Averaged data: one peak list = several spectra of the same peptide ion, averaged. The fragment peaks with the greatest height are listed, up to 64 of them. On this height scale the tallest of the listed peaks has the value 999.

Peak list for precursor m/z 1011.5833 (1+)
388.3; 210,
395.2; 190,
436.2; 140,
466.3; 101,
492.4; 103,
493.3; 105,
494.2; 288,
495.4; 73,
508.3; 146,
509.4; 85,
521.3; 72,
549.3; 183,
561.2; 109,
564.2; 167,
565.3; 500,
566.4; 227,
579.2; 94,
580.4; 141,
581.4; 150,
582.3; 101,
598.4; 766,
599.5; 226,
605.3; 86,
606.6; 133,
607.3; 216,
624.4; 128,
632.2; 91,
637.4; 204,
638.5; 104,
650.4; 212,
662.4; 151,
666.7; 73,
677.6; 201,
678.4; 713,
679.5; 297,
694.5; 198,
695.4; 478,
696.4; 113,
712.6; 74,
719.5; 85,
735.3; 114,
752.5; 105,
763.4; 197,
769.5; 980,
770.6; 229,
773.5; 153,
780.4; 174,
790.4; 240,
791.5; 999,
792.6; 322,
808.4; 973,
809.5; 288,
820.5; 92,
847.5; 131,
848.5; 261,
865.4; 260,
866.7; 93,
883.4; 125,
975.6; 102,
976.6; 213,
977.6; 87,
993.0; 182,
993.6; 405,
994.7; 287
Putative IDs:
* LEGNPIALGK: confident
Chemical formula: C45H78N12O14; Calculated mass: 1010.5760 Da; Share of listed intensity explained: 45%; Order not fixed by the main ion series: L1-E2, P5-I6
Peak labels:
388.3 → y4
493.3 → b5-H2O
598.4 → y6
599.5 → y6 isotope
624.4 → b6
678.4 → b7-NH3
679.5 → b7-NH3 isotope
695.4 → b7
696.4 → b7 isotope
712.6 → y7
769.5 → y8
770.6 → y8 isotope
790.4 → b8-H2O
808.4 → b8
809.5 → b8 isotope
847.5 → b9-H2O
865.4 → b9
993.6 → prec-H2O

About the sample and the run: Sampled organism(s): Rattus norvegicus. These are CID spectra. Fragment masses are of low resolution, good to about 0.5 m/z.